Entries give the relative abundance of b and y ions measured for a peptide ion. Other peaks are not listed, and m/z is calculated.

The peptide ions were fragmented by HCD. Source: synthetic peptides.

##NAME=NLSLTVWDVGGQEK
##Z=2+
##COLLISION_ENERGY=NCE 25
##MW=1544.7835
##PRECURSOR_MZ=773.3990
Product m/z	rel_int	label
147.113	0.036	y(1)
228.134	0.550	b(2)
276.155	0.029	y(2)
315.166	0.149	b(3)
404.214	0.017	y(3)
428.250	0.042	b(4)
461.235	0.075	y(4)
518.257	0.217	y(5)
529.298	0.105	b(5)
559.777	0.010	y(10) 2+
616.320	0.008	y(11) 2+
617.325	0.171	y(6)
628.366	0.058	b(6)
659.836	0.027	y(12) 2+
716.378	0.006	y(13) 2+
732.352	0.297	y(7)
814.446	0.032	b(7)
918.432	1.000	y(8)
929.473	0.018	b(8)
1017.500	0.407	y(9)
1028.541	0.008	b(9)
1118.548	0.734	y(10)
1231.632	0.301	y(11)
1318.664	0.639	y(12)
1399.685	0.007	b(13)
$$$$

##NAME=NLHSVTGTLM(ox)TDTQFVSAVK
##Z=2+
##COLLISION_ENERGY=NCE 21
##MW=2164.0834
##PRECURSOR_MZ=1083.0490
Product m/z	rel_int	label
365.193	0.326	b(3)
404.250	0.291	y(4)
452.225	0.211	b(4)
503.319	0.065	y(5)
551.294	0.307	b(5)
650.387	0.074	y(6)
652.341	0.258	b(6)
810.410	0.173	b(8)
831.893	0.055	b(15) 2+
879.493	0.175	y(8)
881.427	0.061	b(16) 2+
923.495	0.088	b(9)
960.462	0.099	b(18) 2+
969.485	1.000	y(18) 2+
1009.996	0.224	b(19) 2+
1026.027	0.060	y(19) 2+
1070.530	0.079	b(10)
1095.568	0.165	y(10)
1242.604	0.127	y(11)
1286.604	0.092	b(12)
1355.688	0.102	y(12)
1456.735	0.111	y(13)
1513.757	0.246	y(14)
1614.804	0.436	y(15)
1713.873	0.120	y(16)
1761.848	0.128	b(16)
1800.905	0.147	y(17)
$$$$

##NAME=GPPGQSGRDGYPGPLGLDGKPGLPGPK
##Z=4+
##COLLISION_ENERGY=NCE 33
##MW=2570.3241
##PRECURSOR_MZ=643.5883
Product m/z	rel_int	label
147.113	0.322	y(1)
155.081	0.867	b(2)
244.166	0.390	y(2)
252.134	0.087	b(3)
256.166	0.065	y(5) 2+
301.187	0.353	y(3)
309.156	0.089	b(4)
333.203	0.231	y(7) 2+
398.240	0.815	y(4)
425.761	0.075	y(9) 2+
437.214	0.071	b(5)
455.212	0.065	b(10) 2+
483.274	0.097	y(10) 2+
536.744	0.198	b(11) 2+
568.327	0.174	y(12) 2+
568.345	0.174	y(6)
585.270	0.123	b(12) 2+
612.328	0.044	y(19) 3+
613.781	0.276	b(13) 2+
665.398	1.000	y(7)
673.396	0.159	y(14) 2+
718.849	0.101	b(15) 2+
747.360	0.116	b(16) 2+
750.433	0.151	y(16) 2+
806.424	0.149	y(25) 3+
965.541	0.221	y(10)
1072.481	0.238	b(11)
1135.647	0.136	y(12)
$$$$

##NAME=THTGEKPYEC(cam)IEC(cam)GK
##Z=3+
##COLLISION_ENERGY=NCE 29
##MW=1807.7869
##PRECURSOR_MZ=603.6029
Product m/z	rel_int	label
147.113	0.143	y(1)
204.134	0.109	y(2)
239.114	0.978	b(2)
340.162	0.131	b(3)
364.165	0.187	y(3)
397.183	0.030	b(4)
457.722	0.042	b(8) 2+
493.208	0.120	y(4)
526.226	0.054	b(5)
578.244	0.187	y(9) 2+
602.259	0.041	b(10) 2+
606.292	0.079	y(5)
642.292	0.148	y(10) 2+
735.324	0.314	y(12) 2+
766.322	0.181	y(6)
785.847	1.000	y(13) 2+
854.377	0.053	y(14) 2+
895.365	0.113	y(7)
1155.481	0.222	y(9)
$$$$